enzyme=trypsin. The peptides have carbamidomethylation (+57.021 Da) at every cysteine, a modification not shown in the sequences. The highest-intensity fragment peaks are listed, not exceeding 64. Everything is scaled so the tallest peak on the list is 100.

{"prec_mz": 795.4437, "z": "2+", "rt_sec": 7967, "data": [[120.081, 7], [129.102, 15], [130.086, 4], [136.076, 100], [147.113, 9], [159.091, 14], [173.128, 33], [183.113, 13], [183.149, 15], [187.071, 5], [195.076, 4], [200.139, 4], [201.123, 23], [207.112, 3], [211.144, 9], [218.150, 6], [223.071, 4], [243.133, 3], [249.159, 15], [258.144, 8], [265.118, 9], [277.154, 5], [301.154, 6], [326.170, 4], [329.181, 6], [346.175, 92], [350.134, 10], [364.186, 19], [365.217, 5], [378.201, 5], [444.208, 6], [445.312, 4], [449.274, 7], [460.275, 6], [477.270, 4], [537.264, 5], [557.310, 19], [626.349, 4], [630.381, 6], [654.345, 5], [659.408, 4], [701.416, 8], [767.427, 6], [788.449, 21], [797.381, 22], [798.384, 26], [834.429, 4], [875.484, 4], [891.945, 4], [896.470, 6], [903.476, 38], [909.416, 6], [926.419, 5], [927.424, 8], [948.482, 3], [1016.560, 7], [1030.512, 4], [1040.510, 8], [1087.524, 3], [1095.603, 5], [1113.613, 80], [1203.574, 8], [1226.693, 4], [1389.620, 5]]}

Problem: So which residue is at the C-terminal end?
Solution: The residue is lysine (K).

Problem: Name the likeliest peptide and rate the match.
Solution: VTYLPIN(+0.98)SAGLIEAK 0.99

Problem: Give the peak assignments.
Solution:
136.076 immonium Y
346.175 b3-H2O
1113.613 y11
903.476 y9
173.128 a2
201.123 b2
788.449 y8
364.186 b3
557.310 y11²⁺
129.102 y1-H2O
249.159 internal-YL-CO
183.149 internal-LP-CO
183.113 b2-H2O
147.113 y1
265.118 internal-TY
211.144 internal-LP
701.416 y7
449.274 a4
1016.560 y10
460.275 y4
630.381 y6
329.181 y3-H2O
218.150 y2
277.154 internal-YL
378.201 internal-TYL
1095.603 y11-H2O
200.139 y2-H2O
130.086 y1-NH3
1226.693 y12
326.170 internal-PIN(+0.98)
477.270 b4
243.133 internal-IE

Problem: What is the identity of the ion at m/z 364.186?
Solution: m/z 364.186 is due to b3, that is, the first 3 residues (VTY), charge 1+.

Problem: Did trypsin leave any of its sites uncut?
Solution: No, none.

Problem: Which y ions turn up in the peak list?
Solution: y1, y2, y4, y6, y7, y8, y9, y10, y11 and y12.